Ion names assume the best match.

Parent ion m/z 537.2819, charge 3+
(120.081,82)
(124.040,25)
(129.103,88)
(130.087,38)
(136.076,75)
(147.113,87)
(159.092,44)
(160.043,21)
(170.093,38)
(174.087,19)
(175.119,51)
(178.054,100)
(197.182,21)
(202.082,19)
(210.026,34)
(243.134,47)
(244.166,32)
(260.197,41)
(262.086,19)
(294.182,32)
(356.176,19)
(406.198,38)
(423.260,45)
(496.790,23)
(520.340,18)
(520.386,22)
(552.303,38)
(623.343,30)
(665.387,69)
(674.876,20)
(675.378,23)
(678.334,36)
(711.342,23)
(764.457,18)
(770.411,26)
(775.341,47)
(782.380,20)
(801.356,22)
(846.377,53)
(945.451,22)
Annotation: 147.113 [y1]; 260.197 [y2]; 423.260 [y3]; 552.303 [y4]; 665.387 [y5]; 764.457 [y6]; 674.876 [y11^2+]; 262.086 [b2]; 775.341 [b6]; 846.377 [b7]; 945.451 [b8]; 129.103 [y1-H2O]; 130.087 [y1-NH3]; 711.342 [b6-CH4SO]; 782.380 [b7-CH4SO]; 406.198 [internal LEY]; 136.076 [Imm-Y]; 675.378 [y11^2+ isotope]
Possible sequences:
#1 [Carbamidomethyl]-GM[Oxidation]LREDAVLEYLK (highly likely)
Formula: C70H116N18O23S
Theoretical neutral mass: 1608.8181 Da
Cleavages seen: 8 of 12
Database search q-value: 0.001
Source protein: Moesin (MSN, P26038)
Precursor neutral mass: 1608.824 Da
Residues whose order the peaks leave open: G1-M2, L3-D6

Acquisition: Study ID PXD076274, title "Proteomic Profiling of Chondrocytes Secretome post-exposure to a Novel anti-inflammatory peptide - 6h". The sample originates from Homo sapiens. The study tests an anti-inflammatory peptide (PTD-p65) targeting NF-κB p65 signalling as a therapy for osteoarthritis. TNFα-stimulated SW1353 chondrosarcoma chondrocytes were pretreated with the peptide, and their secreted proteins after 6 h of treatment were profiled by label-free LC-MS/MS. Conditions of this sample: strain: SW1353. Digestion of the proteins employed trypsin. The mass spectrometer was Q Exactive HF.